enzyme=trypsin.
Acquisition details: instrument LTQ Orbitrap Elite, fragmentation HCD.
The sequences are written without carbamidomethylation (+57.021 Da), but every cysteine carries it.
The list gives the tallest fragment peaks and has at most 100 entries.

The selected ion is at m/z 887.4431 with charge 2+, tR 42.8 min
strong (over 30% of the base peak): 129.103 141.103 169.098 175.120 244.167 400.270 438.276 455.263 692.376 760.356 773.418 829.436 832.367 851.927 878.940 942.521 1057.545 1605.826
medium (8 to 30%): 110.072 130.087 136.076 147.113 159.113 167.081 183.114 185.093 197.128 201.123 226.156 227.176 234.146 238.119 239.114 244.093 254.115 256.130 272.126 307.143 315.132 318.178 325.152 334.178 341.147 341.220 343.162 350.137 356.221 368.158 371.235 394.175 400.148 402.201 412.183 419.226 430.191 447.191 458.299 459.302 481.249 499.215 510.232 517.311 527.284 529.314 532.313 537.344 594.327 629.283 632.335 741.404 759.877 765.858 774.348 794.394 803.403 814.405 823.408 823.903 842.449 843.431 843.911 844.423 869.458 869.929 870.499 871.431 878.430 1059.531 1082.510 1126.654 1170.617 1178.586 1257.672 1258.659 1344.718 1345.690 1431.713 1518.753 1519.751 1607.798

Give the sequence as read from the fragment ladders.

The neutral mass calculated from the precursor m/z 887.4431 and charge 2+ is 1772.872 Da.

The y ladder begins at 19.018 (water plus a proton) and is read from the C-terminus:
y1 147.113: +128.095 = K
y2 244.167: +97.054 = P
y3 400.270: +156.103 = R
y4 529.314: +129.044 = E
y5 692.376: +163.062 = Y
y6 829.436: +137.060 = H
y7 942.521: +113.085 = L/I
y8 1057.545: +115.024 = D
y9 1170.617: +113.072 = L/I
y 1431.713: +261.096 = possibly C(+57.02) + T, or F + N, or M(+15.99) + N (order not shown)
y 1518.753: +87.040 = S
Last y ion to MH+: 255.13 = an unread stretch

From the N-terminus, the b series, with one proton (1.007) as its origin:
b2 169.098: +168.091 = possibly A + P (order not shown)
b3 256.130: +87.032 = S
b4 343.162: +87.032 = S
b5 430.191: +87.029 = S
b 832.367: +402.176 = an unread stretch
b 1082.510: +250.143 = possibly H + L/I (order not shown)

Between the cleavages of b 430.191 and y 1170.617, by the precursor mass: 174.08 = tentatively S + S

Partial sequence: <gap 168.091>SSS<gap 174.08>LDLHYERPK. Mass does not tell L from I, so L stands for either.

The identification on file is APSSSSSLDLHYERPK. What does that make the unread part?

AP accounts for the 168.091 gap (calc. 168.090).
SS accounts for the 174.08 gap (calc. 174.064).
Its calculated mass is 1772.869 Da, and the precursor gives 1772.872.

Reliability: confident
Peaks accounted for: 110.072 H immonium, 129.103 y1-H2O+, 130.087 y1-NH3+, 136.076 Y immonium, 141.103 a2+, 147.113 y1+, 167.081 PS-H2O internal, 169.098 b2+, 183.114 SL-H2O internal, 185.093 PS internal, 201.123 SL internal, 226.156 y2-H2O+, 238.119 b3-H2O+, 244.167 y2+, 254.115 PSS-H2O internal, 256.130 b3+, 272.126 PSS internal, 325.152 b4-H2O+, 343.162 b4+, 400.270 y3+, 402.201 a5+, 412.183 b5-H2O+, 430.191 b5+, 499.215 b6-H2O+, 529.314 y4+, 692.376 y5+, 759.877 y13++, 765.858 b14++, 794.394 y14-H2O++, 803.403 y14++, 814.405 b15++, 829.436 y6+, 832.367 b9+, 851.927 y15++, 878.430 prec-H2O++, 878.940 prec-NH3++, 942.521 y7+, 1057.545 y8+, 1082.510 b11+, 1170.617 y9+, 1257.672 y10+, 1344.718 y11+, 1431.713 y12+, 1518.753 y13+, 1519.751 y13+ isotope